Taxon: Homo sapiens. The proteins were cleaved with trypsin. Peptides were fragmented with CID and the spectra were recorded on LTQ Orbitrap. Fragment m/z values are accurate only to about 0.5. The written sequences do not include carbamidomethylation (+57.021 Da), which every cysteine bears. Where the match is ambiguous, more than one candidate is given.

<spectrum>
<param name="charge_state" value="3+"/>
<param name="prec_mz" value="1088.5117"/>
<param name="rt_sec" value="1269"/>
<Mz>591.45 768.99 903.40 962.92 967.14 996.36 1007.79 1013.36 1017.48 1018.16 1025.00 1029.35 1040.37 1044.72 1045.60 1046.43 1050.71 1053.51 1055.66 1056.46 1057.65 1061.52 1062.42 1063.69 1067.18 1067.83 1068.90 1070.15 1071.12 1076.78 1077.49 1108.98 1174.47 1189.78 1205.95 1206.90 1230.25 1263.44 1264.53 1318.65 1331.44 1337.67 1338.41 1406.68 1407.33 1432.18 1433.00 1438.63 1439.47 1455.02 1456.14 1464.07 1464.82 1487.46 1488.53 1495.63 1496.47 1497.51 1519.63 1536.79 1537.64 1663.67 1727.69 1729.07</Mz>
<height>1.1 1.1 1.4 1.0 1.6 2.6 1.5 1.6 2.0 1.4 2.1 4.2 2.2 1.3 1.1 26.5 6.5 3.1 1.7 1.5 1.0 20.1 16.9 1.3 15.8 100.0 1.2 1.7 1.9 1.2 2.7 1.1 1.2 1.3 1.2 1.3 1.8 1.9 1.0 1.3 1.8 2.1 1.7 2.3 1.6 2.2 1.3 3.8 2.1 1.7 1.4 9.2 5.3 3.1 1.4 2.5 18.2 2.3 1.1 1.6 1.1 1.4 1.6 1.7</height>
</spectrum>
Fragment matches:
y10	1061.52
y19²⁺	1077.49
y26³⁺	1017.48
b25²⁺	1438.63
b26²⁺	1495.63
y19-H2O²⁺	1067.83
y10 M+1	1062.42
Peptide: DVM(diox)QNHLLQMLCLVAM(ox)EKPASTNSDDVR
P(correct): 0.20
Other contenders: DVMQNHLLQM(diox)LCLVAM(ox)EKPASTNSDDVR (0.15); something else (0.65)
Neutral mass: 3262.513 Da